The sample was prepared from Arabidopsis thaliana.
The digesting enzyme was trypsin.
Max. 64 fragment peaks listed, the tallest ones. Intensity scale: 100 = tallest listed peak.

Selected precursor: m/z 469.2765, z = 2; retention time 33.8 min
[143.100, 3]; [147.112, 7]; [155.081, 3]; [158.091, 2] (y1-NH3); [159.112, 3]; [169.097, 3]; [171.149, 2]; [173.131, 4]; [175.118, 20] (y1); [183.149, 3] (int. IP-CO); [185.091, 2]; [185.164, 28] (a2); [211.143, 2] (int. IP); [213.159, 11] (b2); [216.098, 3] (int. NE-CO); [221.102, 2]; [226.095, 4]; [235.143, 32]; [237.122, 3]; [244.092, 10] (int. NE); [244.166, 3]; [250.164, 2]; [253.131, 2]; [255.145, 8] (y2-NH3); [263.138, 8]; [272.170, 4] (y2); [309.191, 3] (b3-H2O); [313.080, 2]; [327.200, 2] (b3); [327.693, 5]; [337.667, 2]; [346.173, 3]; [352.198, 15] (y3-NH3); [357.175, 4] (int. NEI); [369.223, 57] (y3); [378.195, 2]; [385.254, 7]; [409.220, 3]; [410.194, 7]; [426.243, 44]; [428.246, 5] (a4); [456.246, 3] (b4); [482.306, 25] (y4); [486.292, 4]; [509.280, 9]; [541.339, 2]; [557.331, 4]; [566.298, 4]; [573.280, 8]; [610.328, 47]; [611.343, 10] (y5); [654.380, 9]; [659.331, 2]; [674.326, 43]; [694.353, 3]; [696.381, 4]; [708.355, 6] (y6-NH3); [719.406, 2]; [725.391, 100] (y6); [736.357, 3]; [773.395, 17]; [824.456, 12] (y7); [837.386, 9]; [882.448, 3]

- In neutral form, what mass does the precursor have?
  The value is 936.538 Da, the product of (m/z − 1.00728) and 2.

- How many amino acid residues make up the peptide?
  Its length is 8 residues.

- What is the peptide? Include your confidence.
  IVNEIPPR, 99%

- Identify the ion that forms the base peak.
  m/z: 725.391 | Ion: y6 | Description: the last 6 residues (NEIPPR), charge 1+

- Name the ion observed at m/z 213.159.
  It is b2 at m/z 213.159: the first 2 residues (IV), charge 1+.

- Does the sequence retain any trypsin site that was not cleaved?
  The peptide contains none.

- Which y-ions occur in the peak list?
  y1, y2, y3, y4, y5, y6 and y7.